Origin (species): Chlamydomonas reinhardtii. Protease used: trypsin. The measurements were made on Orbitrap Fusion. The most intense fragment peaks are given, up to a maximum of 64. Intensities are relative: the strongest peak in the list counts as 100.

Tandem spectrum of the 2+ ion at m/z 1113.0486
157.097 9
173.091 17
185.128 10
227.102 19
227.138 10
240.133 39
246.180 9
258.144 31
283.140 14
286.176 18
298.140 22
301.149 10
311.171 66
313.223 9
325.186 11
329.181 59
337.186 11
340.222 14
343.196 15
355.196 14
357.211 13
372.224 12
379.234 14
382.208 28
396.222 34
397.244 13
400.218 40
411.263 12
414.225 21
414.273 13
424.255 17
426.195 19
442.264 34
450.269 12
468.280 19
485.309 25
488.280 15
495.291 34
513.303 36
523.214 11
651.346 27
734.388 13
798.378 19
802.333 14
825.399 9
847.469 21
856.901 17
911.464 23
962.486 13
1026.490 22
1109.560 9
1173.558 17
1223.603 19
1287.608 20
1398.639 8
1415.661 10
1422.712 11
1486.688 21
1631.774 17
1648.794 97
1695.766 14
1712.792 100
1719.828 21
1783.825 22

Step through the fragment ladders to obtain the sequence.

Given a precursor m/z of 1113.0486 and a charge of 2+, the neutral mass equals 2224.083 Da.

Starting from water plus a proton (19.018), the y series reads from the C-terminus:
y2 246.180: +227.162 = a gap that may be K + V (this step gives no order)
y4 488.280: +242.100 = a gap that may be N + Q (this step gives no order)
y5 651.346: +163.066 = Y
y6 798.378: +147.032 = M(+15.99)
y7 911.464: +113.086 = L/I
y8 1026.490: +115.026 = D
y9 1173.558: +147.068 = F
y10 1287.608: +114.050 = N
y11 1415.661: +128.053 = Q
y12 1486.688: +71.027 = A
y14 1712.792: +226.104 = a gap that may be E + P (this step gives no order)
y15 1783.825: +71.033 = A
Whole peptide (MH+) minus the last y ion: 441.26 = a gap, left open

b series, reading in from the N-terminus, initial value a proton (1.007):
b 157.097: +156.090 = a gap that may be R, or G + V (this step gives no order)
b 258.144: +101.047 = T
b 329.181: +71.037 = A
b 442.264: +113.083 = L/I
b 513.303: +71.039 = A

Combined: <gap 156.090>TALA<gap 226.104>AQNFDLM(ox)Y<gap 242.100><gap 227.162>. These steps give only the mass of each gap. L is written for L/I.

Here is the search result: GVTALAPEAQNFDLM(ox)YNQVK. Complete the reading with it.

Gap 156.090 -> GV (156.090)
Gap 226.104 -> PE (226.095)
Gap 242.100 -> NQ (242.102)
Gap 227.162 -> VK (227.163)
Total: 2224.083 Da calculated, 2224.083 Da from the precursor.

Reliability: 0.99
Identified fragments: 246.180 = y2 +VK | 488.280 = y4 +NQ | 651.346 = y5 +Y | 798.378 = y6 +M(ox) | 911.464 = y7 +L | 1026.490 = y8 +D | 1173.558 = y9 +F | 1287.608 = y10 +N | 1415.661 = y11 +Q | 1486.688 = y12 +A | 1712.792 = y14 +PE | 856.901 = y14^2 | 1783.825 = y15 +A | 157.097 = b2 +GV | 258.144 = b3 +T | 329.181 = b4 +A | 442.264 = b5 +L | 513.303 = b6 +A | 357.211 = y3-NH3 | 847.469 = y7-CH4SO | 962.486 = y8-CH4SO | 1109.560 = y9-CH4SO | 1223.603 = y10-CH4SO | 1398.639 = y11-NH3 | 1648.794 = y14-CH4SO | 1695.766 = y14-NH3 | 1719.828 = y15-CH4SO | 240.133 = b3-H2O | 311.171 = b4-H2O | 424.255 = b5-H2O | 495.291 = b6-H2O | 414.273 = a5 | 485.309 = a6 | 173.091 = TA internal | 185.128 = AL internal | 227.102 = PE internal | 286.176 = TAL internal | 298.140 = APE internal | 426.195 = PEAQ internal